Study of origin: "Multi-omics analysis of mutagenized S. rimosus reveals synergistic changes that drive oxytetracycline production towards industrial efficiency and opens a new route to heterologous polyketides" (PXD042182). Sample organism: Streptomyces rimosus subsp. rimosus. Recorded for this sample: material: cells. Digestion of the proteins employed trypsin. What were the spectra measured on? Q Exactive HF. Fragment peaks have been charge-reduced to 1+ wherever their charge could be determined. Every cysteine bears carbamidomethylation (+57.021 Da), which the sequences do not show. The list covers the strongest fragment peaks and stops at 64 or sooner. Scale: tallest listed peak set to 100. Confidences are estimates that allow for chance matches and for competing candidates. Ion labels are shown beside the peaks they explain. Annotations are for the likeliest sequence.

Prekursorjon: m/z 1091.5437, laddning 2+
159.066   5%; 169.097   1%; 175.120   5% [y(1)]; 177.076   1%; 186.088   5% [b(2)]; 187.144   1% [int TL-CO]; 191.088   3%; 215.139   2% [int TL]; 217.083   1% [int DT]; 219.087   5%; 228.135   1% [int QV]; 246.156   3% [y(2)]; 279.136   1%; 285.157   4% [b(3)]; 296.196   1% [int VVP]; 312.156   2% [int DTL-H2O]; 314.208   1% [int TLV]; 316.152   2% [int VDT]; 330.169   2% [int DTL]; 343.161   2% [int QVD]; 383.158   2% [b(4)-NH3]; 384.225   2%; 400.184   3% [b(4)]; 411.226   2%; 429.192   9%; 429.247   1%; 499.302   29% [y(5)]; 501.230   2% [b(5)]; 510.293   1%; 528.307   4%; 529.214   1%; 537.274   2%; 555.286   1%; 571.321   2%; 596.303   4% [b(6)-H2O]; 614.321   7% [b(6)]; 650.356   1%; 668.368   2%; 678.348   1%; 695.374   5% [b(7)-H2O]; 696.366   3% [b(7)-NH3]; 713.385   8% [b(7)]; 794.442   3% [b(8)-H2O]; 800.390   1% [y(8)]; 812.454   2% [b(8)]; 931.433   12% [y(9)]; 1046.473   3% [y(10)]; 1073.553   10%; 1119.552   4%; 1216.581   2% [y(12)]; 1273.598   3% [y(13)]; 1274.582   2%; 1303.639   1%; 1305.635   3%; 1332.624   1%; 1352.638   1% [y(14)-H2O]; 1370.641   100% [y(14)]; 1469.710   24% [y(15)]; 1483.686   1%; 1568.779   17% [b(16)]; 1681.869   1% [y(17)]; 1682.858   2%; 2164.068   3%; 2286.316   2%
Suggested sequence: GQVDTLVVPGAVDMGEDGPVAR (confidence 99%)
Modifications: none; Elemental formula: C92H152N26O33S; Monoisotopic mass: 2181.0736 Da; Precursor mass error: -0.3 ppm; Matched intensity: 78%; Cleavages seen: 16 of 21; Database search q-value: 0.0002; From protein: HTH-type transcriptional regulator CdhR (cdhR1, A0ABY3YRW8); Position in protein: 71-92; Species: Streptomyces rimosus